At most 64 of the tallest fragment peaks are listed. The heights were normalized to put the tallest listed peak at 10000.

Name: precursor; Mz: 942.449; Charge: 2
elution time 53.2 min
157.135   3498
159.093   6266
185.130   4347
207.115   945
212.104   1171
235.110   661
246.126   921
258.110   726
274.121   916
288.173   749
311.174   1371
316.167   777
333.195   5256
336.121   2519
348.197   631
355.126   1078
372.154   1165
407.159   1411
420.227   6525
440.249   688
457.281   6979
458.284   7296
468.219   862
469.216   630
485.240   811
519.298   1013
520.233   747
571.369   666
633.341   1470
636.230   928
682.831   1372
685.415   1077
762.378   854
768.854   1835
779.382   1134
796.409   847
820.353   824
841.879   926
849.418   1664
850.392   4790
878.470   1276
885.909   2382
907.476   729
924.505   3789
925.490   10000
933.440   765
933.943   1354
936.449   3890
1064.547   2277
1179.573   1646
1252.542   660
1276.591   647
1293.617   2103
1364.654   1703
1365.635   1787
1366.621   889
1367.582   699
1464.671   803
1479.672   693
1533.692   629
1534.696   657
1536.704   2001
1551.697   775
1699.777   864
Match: IAYGDANDKSSENVSWK (99%)
Modifications: none
Calculated mass: 1882.8697 Da
Explained intensity: 60%
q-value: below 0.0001
Precursor neutral mass: 1882.883 Da
Peaks accounted for:
157.14: a2
159.09: immonium W
185.13: b2
207.12: internal-AY-CO
235.11: internal-AY
246.13: internal-SW-CO
274.12: internal-SW
316.17: y2-NH3
333.20: y2
336.12: internal-YGD
348.20: b3
407.16: internal-AYGD
420.23: y3
519.30: y4
633.34: y5
682.83: y12++
762.38: y6
768.85: y14++
820.35: b8
841.88: y15-NH3++
849.42: y7
850.39: y15++
885.91: y16++
933.44: precursor-H2O++
933.94: precursor-NH3++
936.45: y8
1064.55: y9
1179.57: y10
1276.59: y11-NH3
1293.62: y11
1364.65: y12
1464.67: b14
1479.67: y13
1533.69: b15-H2O
1534.70: b15-H2O isotope
1536.70: y14
1551.70: b15
1699.78: y15

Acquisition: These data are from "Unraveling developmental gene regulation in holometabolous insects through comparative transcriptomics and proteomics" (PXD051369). The sample originates from Bombyx mori. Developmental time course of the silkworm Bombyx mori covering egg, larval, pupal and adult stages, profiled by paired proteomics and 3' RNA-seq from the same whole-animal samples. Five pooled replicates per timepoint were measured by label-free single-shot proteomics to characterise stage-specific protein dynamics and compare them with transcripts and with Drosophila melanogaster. Sample conditions: material: whole animal; time: egg, freshly laid (white); stage: egg. The protease used was trypsin. Acquired on Orbitrap Exploris 480 with HCD.